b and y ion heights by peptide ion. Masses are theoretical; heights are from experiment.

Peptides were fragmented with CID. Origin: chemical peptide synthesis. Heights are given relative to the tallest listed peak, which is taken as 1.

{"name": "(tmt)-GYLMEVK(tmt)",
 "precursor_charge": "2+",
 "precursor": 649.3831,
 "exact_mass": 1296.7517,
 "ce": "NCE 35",
 "ions": [[823.422,1.00,"b_5"],[475.344,0.82,"y_2"],[735.427,0.72,"y_4"],[563.339,0.68,"b_3"],[376.276,0.62,"y_1"],[450.255,0.53,"b_2"],[848.511,0.52,"y_5"],[604.387,0.49,"y_3"],[922.491,0.46,"b_6"],[694.380,0.41,"b_4"],[287.192,0.18,"b_1"],[1011.575,0.17,"y_6"]]}

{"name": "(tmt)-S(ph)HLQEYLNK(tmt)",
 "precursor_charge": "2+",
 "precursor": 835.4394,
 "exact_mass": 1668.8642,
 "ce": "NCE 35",
 "ions": [[1273.710,1.00,"y_8"],[766.466,0.83,"y_4"],[1023.567,0.73,"y_6"],[895.509,0.65,"y_5"],[1136.651,0.47,"y_7"],[490.319,0.46,"y_2"],[603.403,0.45,"y_3"],[376.276,0.39,"y_1"],[904.413,0.38,"b_5"],[397.169,0.35,"b_1"],[647.312,0.34,"b_3"],[775.370,0.30,"b_4"],[1180.560,0.22,"b_7"],[1294.603,0.19,"b_8"],[1067.476,0.18,"b_6"],[637.359,0.13,"y_8++"],[568.829,0.04,"y_7++"],[534.227,0.02,"b_2"],[590.784,0.02,"b_7++"],[448.258,0.01,"y_5++"]]}

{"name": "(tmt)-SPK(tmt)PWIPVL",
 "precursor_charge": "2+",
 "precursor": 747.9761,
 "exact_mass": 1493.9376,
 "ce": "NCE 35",
 "ions": [[584.368,1.00,"b_6++"],[682.429,0.25,"b_8++"],[1167.729,0.21,"b_6"],[527.826,0.17,"b_5++"],[328.223,0.07,"y_3"],[771.513,0.05,"b_3"],[632.895,0.04,"b_7++"],[317.202,0.03,"b_1"],[724.439,0.03,"y_6"],[1054.645,0.03,"b_5"],[1178.750,0.03,"y_8"],[589.879,0.01,"y_8++"]]}

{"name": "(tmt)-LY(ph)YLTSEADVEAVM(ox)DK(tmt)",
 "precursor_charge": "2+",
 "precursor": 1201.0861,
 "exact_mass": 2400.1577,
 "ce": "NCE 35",
 "ions": [[1151.582,1.00,"y_8"],[1365.618,0.66,"b_9"],[1036.555,0.43,"y_7"],[1464.686,0.33,"b_10"],[376.276,0.30,"y_1"],[1593.729,0.30,"b_11"],[862.431,0.26,"b_4"],[937.486,0.24,"y_6"],[808.444,0.23,"y_5"],[1179.554,0.21,"b_7"],[1763.834,0.21,"b_13"],[1222.619,0.18,"y_9"],[1250.591,0.18,"b_8"],[749.347,0.17,"b_3"],[1438.693,0.17,"y_11"],[1539.741,0.17,"y_12"],[638.338,0.12,"y_3"],[1664.766,0.11,"b_12"],[1351.661,0.10,"y_10"],[586.284,0.09,"b_2"],[491.303,0.08,"y_2"],[737.406,0.08,"y_4"],[1652.825,0.07,"y_13"],[963.479,0.06,"b_5"],[1815.888,0.05,"y_14"],[1910.870,0.05,"b_14"],[1050.511,0.03,"b_6"],[343.254,0.02,"b_1"],[719.850,0.02,"y_11++"],[826.916,0.01,"y_13++"]]}

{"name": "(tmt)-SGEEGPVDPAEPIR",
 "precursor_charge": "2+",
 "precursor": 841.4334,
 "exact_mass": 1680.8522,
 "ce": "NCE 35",
 "ions": [[682.388,1.00,"y_6"],[1000.478,0.95,"b_8"],[683.336,0.21,"y_13++"],[632.309,0.07,"b_4"],[385.256,0.06,"y_3"],[1050.558,0.05,"y_10"],[503.266,0.04,"b_3"],[1297.611,0.04,"b_11"],[689.330,0.03,"b_5"],[885.452,0.03,"b_7"],[1179.600,0.02,"y_11"],[993.536,0.01,"y_9"]]}

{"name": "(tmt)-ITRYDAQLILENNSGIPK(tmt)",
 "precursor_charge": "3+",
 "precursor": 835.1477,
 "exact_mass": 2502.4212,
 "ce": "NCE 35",
 "ions": [[1016.057,1.00,"b_16++"],[473.328,0.95,"y_2"],[959.515,0.44,"b_15++"],[773.446,0.43,"b_11++"],[652.382,0.39,"b_9++"],[813.475,0.36,"y_13++"],[887.488,0.28,"b_13++"],[708.924,0.27,"b_10++"],[931.004,0.25,"b_14++"],[595.840,0.20,"b_8++"],[439.750,0.16,"b_5++"],[643.434,0.16,"y_4"],[730.466,0.15,"y_5"],[958.552,0.10,"y_7"],[1303.757,0.10,"b_9"],[376.276,0.09,"y_1"],[878.493,0.09,"b_5"],[539.298,0.08,"b_7++"],[1087.594,0.07,"y_8"],[1200.679,0.06,"y_9"],[586.413,0.05,"y_3"],[844.509,0.05,"y_6"],[1190.673,0.05,"b_8"],[475.269,0.04,"b_6++"],[1077.589,0.04,"b_7"],[1416.841,0.04,"b_10"],[763.466,0.02,"b_4"],[1064.584,0.02,"b_17++"],[1081.094,0.02,"y_17++"],[1545.884,0.02,"b_11"],[1625.942,0.02,"y_13"],[343.254,0.01,"b_1"],[600.403,0.01,"b_3"],[777.956,0.01,"y_12++"],[870.988,0.01,"y_14++"],[949.530,0.01,"b_6"],[952.520,0.01,"y_15++"],[1313.763,0.01,"y_10"]]}

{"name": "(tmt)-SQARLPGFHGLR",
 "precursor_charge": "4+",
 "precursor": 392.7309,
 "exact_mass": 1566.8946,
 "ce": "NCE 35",
 "ions": [[543.817,1.00,"b_8++"],[345.224,0.74,"y_3"],[470.282,0.60,"b_7++"],[241.645,0.34,"y_4++"],[482.283,0.17,"y_4"],[408.566,0.16,"b_9+++"],[427.574,0.10,"b_10+++"],[336.703,0.09,"b_4++"],[175.119,0.07,"y_1"],[288.203,0.04,"y_2"],[315.180,0.03,"y_5++"],[445.261,0.03,"b_2"],[465.268,0.03,"b_11+++"],[343.690,0.02,"y_6++"],[375.221,0.02,"y_10+++"],[448.759,0.02,"y_8++"],[626.357,0.02,"y_11++"],[686.373,0.02,"y_6"],[417.907,0.01,"y_11+++"],[441.772,0.01,"b_6++"],[516.298,0.01,"b_3"],[629.352,0.01,"y_5"]]}

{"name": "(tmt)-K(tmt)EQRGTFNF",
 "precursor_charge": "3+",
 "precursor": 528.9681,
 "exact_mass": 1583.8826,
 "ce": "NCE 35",
 "ions": [[710.409,1.00,"b_8++"],[358.739,0.61,"b_2++"],[716.471,0.39,"b_2"],[653.388,0.28,"b_7++"],[427.198,0.22,"y_3"],[500.819,0.17,"b_4++"],[869.426,0.17,"y_7"],[280.129,0.11,"y_2"],[422.768,0.11,"b_3++"],[579.853,0.11,"b_6++"],[166.086,0.06,"y_1"],[294.218,0.06,"b_1++"],[499.738,0.06,"y_8++"]]}

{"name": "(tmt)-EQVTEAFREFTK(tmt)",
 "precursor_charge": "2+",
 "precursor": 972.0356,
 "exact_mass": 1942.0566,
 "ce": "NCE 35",
 "ions": [[792.933,1.00,"y_11++"],[816.430,0.56,"b_5"],[1127.641,0.55,"y_7"],[784.401,0.44,"b_11++"],[487.271,0.34,"b_2"],[1357.731,0.32,"y_9"],[586.340,0.28,"b_3"],[887.467,0.27,"b_6"],[753.434,0.26,"y_4"],[624.392,0.25,"y_3"],[376.276,0.24,"y_1"],[359.213,0.23,"b_1"],[1034.536,0.19,"b_7"],[687.387,0.18,"b_4"],[1567.795,0.18,"b_11"],[1584.858,0.18,"y_11"],[909.536,0.17,"y_5"],[1190.637,0.16,"b_8"],[1319.679,0.16,"b_9"],[1456.800,0.16,"y_10"],[1056.604,0.14,"y_6"],[1256.684,0.13,"y_8"],[477.323,0.11,"y_2"],[679.369,0.10,"y_9++"],[564.324,0.09,"y_7++"],[660.343,0.07,"b_9++"],[1466.748,0.07,"b_10"],[628.845,0.05,"y_8++"],[728.904,0.05,"y_10++"],[595.822,0.03,"b_8++"],[528.806,0.02,"y_6++"],[733.878,0.02,"b_10++"]]}

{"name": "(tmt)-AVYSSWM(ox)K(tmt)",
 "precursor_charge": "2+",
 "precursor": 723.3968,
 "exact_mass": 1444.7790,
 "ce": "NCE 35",
 "ions": [[400.276,1.00,"b_2"],[563.339,0.89,"b_3"],[1046.518,0.88,"y_6"],[301.207,0.73,"b_1"],[883.455,0.61,"y_5"],[650.371,0.55,"b_4"],[1145.586,0.47,"y_7"],[737.403,0.41,"b_5"],[376.276,0.37,"y_1"],[796.422,0.37,"y_4"],[923.482,0.34,"b_6"],[709.390,0.27,"y_3"],[1070.518,0.17,"b_7"],[523.311,0.16,"y_2"]]}

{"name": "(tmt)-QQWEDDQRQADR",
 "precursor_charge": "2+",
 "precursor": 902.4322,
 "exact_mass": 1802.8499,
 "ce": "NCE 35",
 "ions": [[1031.463,1.00,"b_6"],[815.376,0.80,"b_11++"],[916.436,0.65,"b_5"],[1629.745,0.54,"b_11"],[773.401,0.30,"y_6"],[801.409,0.20,"b_4"],[888.428,0.18,"y_7"],[358.229,0.06,"b_1"],[486.287,0.06,"b_2"],[672.367,0.05,"b_3"],[757.863,0.05,"b_10++"],[1003.455,0.04,"y_8"],[1315.623,0.04,"b_8"],[489.242,0.03,"y_4"],[658.315,0.03,"b_8++"],[723.821,0.03,"y_11++"],[1159.522,0.03,"b_7"],[361.183,0.01,"y_3"],[722.344,0.01,"b_9++"]]}

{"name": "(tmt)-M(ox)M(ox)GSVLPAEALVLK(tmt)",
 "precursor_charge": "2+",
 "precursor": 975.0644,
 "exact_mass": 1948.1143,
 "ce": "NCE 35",
 "ions": [[1069.682,1.00,"y_8"],[880.447,0.60,"b_6"],[376.276,0.54,"y_1"],[1460.769,0.52,"b_12"],[489.360,0.42,"y_2"],[1182.766,0.35,"y_9"],[772.549,0.27,"y_5"],[588.428,0.26,"y_3"],[377.206,0.22,"b_1"],[767.363,0.19,"b_5"],[1573.853,0.18,"b_13"],[901.592,0.14,"y_6"],[701.512,0.10,"y_4"],[1281.834,0.10,"y_10"],[1361.701,0.09,"b_11"],[1425.888,0.08,"y_12"],[1177.579,0.07,"b_9"],[1572.923,0.07,"y_13"],[668.294,0.05,"b_4"],[1368.866,0.05,"y_11"],[581.262,0.04,"b_3"],[1048.537,0.04,"b_8"],[1248.617,0.04,"b_10"],[524.241,0.03,"b_2"],[641.421,0.01,"y_10++"]]}

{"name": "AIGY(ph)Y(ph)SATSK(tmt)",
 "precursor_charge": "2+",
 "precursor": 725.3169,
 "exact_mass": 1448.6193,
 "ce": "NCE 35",
 "ions": [[633.256,1.00,"y_8++"],[564.355,0.77,"y_3"],[463.308,0.75,"y_2"],[376.276,0.59,"y_1"],[635.393,0.36,"y_4"],[965.454,0.31,"y_6"],[689.798,0.23,"y_9++"],[604.746,0.18,"y_7++"],[886.278,0.17,"b_7"],[987.326,0.16,"b_8"],[485.180,0.15,"b_4"],[1074.358,0.12,"b_9"],[815.241,0.11,"b_6"],[1265.505,0.09,"y_8"],[1208.484,0.04,"y_7"],[242.150,0.02,"b_3"],[483.231,0.02,"y_6++"],[728.209,0.02,"b_5"]]}

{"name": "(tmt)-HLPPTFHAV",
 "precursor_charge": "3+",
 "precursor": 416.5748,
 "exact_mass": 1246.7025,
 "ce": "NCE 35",
 "ions": [[384.706,1.00,"y_7++"],[480.313,0.48,"b_2"],[367.229,0.15,"b_1"],[671.351,0.13,"y_6"],[289.187,0.08,"b_3++"],[530.300,0.06,"b_7++"],[326.182,0.05,"y_3"],[768.404,0.05,"y_7"],[240.660,0.04,"b_2++"],[388.237,0.03,"b_5++"],[574.298,0.03,"y_5"],[189.123,0.02,"y_2"],[336.179,0.02,"y_6++"],[441.248,0.02,"y_8++"],[565.819,0.02,"b_8++"],[337.713,0.01,"b_4++"],[473.251,0.01,"y_4"]]}